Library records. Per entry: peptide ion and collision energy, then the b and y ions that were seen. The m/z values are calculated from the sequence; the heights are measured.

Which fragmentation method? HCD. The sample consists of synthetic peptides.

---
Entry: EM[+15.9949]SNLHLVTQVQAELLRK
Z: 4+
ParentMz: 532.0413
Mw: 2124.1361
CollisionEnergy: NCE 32
mz: [147.113,265.195,277.085,303.214,319.534,329.716,364.655,365.235,395.903,416.298,421.197,429.264,470.731,478.798,512.307,521.255,529.382,542.827,550.002,585.285,588.016,591.244,593.351,617.027,634.819,642.885,658.425,699.427,728.303,729.462,767.957,857.520,940.456,956.589,1041.503,1084.647,1169.562,1185.695]
abundance: [7,6,5,8,1,4,3,12,1,19,3,11,6,14,8,6,39,7,7,9,9,1,29,38,1,18,49,18,1,100,11,45,5,13,3,1,3,1]
ion: ["y1","y4 2+","b2","y2","y8 3+","y5 2+","b6 2+","y6 2+","y10 3+","y3","b7 2+","y7 2+","b8 2+","y8 2+","y13 3+","b9 2+","y4","y9 2+","y14 3+","b10 2+","y15 3+","b5","y10 2+","y16 3+","b11 2+","y11 2+","y5","y12 2+","b6","y6","y13 2+","y7","b8","y8","b9","y9","b10","y10"]

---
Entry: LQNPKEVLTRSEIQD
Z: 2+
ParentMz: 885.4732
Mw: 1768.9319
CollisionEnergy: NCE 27
mz: [242.150,262.103,356.193,698.383,707.880,747.363,754.925,764.902,818.954,848.411,961.495,1060.563,1189.606,1414.754]
abundance: [81,27,46,49,68,24,42,84,100,27,37,36,48,78]
ion: ["b2","y2","b3","b12 2+","y12 2+","y6","b13 2+","y13 2+","b14 2+","y7","y8","y9","y10","y12"]

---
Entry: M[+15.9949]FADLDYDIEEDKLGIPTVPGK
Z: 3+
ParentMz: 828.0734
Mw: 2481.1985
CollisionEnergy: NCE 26
mz: [147.113,204.134,295.111,301.187,366.148,400.255,481.175,594.259,598.356,768.461,881.545,887.467,944.981,1001.523,1059.036,1094.555,1168.089,1382.753]
abundance: [11,8,45,100,36,8,16,8,51,10,7,14,30,24,37,69,11,8]
ion: ["y1","y2","b2","y3","b3","y4","b4","b5","y6","y8","y9","y16 2+","y17 2+","y18 2+","y19 2+","y20 2+","y21 2+","y13"]

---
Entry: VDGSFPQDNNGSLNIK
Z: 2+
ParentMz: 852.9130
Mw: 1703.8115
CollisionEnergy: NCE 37
mz: [147.113,215.103,260.197,272.124,359.156,374.240,487.324,574.356,600.304,631.377,673.839,745.420,859.463,974.490,1102.549,1199.601,1346.670]
abundance: [31,66,22,31,19,33,20,13,42,32,5,18,31,47,19,100,6]
ion: ["y1","b2","y2","b3","b4","y3","y4","y5","y11 2+","y6","y12 2+","y7","y8","y9","y10","y11","y12"]

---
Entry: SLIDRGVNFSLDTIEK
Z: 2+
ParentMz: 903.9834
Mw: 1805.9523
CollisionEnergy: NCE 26
mz: [147.113,201.123,276.155,389.239,490.287,605.314,659.344,689.870,709.867,741.425,803.925,805.430,830.931,855.468,1002.537,1089.569,1222.631,1317.680,1418.727,1531.812]
abundance: [44,9,96,15,100,34,39,70,56,19,13,14,29,16,34,12,11,92,18,45]
ion: ["y1","b2","y2","y3","y4","y5","b12 2+","y12 2+","b13 2+","b7","y14 2+","y7","b15 2+","b8","b9","b10","y11","b12","b13","b14"]

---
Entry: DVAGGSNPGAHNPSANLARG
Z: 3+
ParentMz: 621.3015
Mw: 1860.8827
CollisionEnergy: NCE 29
mz: [215.103,232.140,286.140,303.178,343.161,393.217,400.183,416.262,450.238,518.768,530.305,554.286,582.797,601.342,631.323,688.345,731.861,760.372,780.363,785.426,788.882,815.882,824.401,899.469,1036.528,1107.565,1164.587,1261.640]
abundance: [45,1,9,2,2,2,1,1,1,3,4,1,3,4,66,11,8,18,8,27,61,14,100,10,8,1,2,3]
ion: ["b2","y2","b3","y3","b4","y8 2+","b5","y4","y9 2+","y10 2+","y5","y11 2+","y12 2+","y6","y13 2+","y14 2+","y15 2+","y16 2+","b17 2+","y8","y17 2+","b18 2+","y18 2+","y9","y10","y11","y12","y13"]

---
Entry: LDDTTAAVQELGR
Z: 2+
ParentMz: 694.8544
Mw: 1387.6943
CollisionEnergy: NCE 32
mz: [175.119,229.118,232.140,344.145,345.224,351.201,445.193,472.762,474.267,546.241,602.326,617.278,688.315,701.394,772.431,787.383,843.468,944.516,1045.564,1160.591,1275.618]
abundance: [11,25,16,24,16,1,11,1,17,2,49,4,3,63,100,1,93,60,21,25,15]
ion: ["y1","b2","y2","b3","y3","y6 2+","b4","y9 2+","y4","b5","y5","b6","b7","y6","y7","b8","y8","y9","y10","y11","y12"]